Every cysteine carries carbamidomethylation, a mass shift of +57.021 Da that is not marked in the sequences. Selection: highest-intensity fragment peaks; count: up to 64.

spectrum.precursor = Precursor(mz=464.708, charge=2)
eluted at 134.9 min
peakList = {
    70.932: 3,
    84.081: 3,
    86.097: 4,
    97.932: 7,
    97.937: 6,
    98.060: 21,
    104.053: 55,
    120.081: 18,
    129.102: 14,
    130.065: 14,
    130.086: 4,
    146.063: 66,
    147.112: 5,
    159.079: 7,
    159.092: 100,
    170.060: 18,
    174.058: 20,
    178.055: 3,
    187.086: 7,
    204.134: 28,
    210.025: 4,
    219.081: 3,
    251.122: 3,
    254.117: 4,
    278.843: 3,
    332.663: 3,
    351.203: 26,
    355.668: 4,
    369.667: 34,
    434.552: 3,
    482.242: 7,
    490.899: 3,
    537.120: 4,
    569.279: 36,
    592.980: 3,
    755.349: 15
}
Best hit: [Acetyl]-MWSMFGK
Estimated probability: 0.99
Elemental formula: C43H61N9O10S2 | Backbone bonds with an ion: 6 of 6 | Protein match: Charged multivesicular body protein 4b (NEMVEDRAFT_v1g239385, A7RMK0) | Neutral mass: 927.401 Da | Order not fixed by the main ion series: none
Assignments:
- 147.112: y1
- 204.134: y2
- 351.203: y3
- 482.242: y4
- 569.279: y5
- 755.349: y6
- 174.058: b1
- 129.102: y1-18
- 130.086: y1-17
- 369.667: y6-17^2
- 146.063: a1
- 219.081: internal-SM
- 84.081: K-17 immonium
- 104.053: M immonium
- 120.081: F immonium
- 159.092: W immonium

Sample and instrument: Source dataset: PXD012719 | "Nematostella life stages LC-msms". Species: Nematostella vectensis. Proteins were subjected to digestion with trypsin. The peptide ions were fragmented by HCD; the mass spectrometer was Q Exactive.